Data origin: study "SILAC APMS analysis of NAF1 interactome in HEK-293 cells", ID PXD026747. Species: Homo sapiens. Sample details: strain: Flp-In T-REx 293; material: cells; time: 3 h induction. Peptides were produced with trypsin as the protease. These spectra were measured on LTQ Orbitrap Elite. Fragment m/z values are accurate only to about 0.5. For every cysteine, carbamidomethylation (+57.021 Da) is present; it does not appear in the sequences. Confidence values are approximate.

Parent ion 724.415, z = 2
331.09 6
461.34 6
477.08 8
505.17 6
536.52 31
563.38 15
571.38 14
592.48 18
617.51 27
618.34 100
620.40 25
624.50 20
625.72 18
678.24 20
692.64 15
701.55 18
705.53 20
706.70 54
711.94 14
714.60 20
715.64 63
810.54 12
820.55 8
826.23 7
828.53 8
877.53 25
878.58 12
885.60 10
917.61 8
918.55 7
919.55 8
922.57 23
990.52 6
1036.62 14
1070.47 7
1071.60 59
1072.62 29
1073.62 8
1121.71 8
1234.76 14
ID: VVQMLGSLGGQINK[Label:2H(4)]
Posterior probability: 99%
Theoretical neutral mass: 1446.8166 Da; Intensity explained: 27%; Bonds covered: 7 of 13; Protein match: DNA-dependent protein kinase catalytic subunit (PRKDC, P78527); Location: 855-868
Labelled peaks: 563.38 is y5; 620.40 is y6; 820.55 is y8; 877.53 is y9; 990.52 is y10; 1121.71 is y11; 571.38 is b5; 828.53 is b8; 885.60 is b9; 1070.47 is b11; 810.54 is b8-H2O; 715.64 is parent-H2O 2+; 878.58 is y9 isotope